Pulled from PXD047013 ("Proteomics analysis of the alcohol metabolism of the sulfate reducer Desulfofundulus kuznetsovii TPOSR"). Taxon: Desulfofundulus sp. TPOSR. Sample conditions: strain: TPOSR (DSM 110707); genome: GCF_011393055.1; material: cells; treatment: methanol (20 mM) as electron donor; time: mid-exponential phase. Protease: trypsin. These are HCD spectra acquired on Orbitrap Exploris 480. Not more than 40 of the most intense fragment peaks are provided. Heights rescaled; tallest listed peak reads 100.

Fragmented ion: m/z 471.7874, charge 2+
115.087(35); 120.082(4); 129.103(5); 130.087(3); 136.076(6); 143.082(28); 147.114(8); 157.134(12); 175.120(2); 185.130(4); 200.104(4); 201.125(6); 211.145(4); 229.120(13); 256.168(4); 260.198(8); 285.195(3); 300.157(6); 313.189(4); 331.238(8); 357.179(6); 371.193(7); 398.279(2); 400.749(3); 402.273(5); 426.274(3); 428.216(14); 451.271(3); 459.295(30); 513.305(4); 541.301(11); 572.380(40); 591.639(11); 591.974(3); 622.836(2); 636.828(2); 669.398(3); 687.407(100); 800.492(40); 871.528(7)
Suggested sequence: AAIDLGAALK [high]
Modified residues: none
Monoisotopic mass: 941.5546 Da
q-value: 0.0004
Observed mass: 941.560 Da
Residues the ladder does not order: none
Explained peaks:
115.087: a2+
129.103: y1-H2O+
130.087: y1-NH3+
143.082: b2+
147.114: y1+
157.134: internal AI-CO
185.130: internal AI
200.104: internal GAA
201.125: internal ID-CO
229.120: internal ID
256.168: b3+
260.198: y2+
300.157: internal AID
313.189: internal LGAA
331.238: y3+
357.179: internal DLGA
371.193: b4+
400.749: y8++
402.273: y4+
459.295: y5+
513.305: a6+
541.301: b6+
572.380: y6+
669.398: y7-H2O+
687.407: y7+
800.492: y8+
871.528: y9+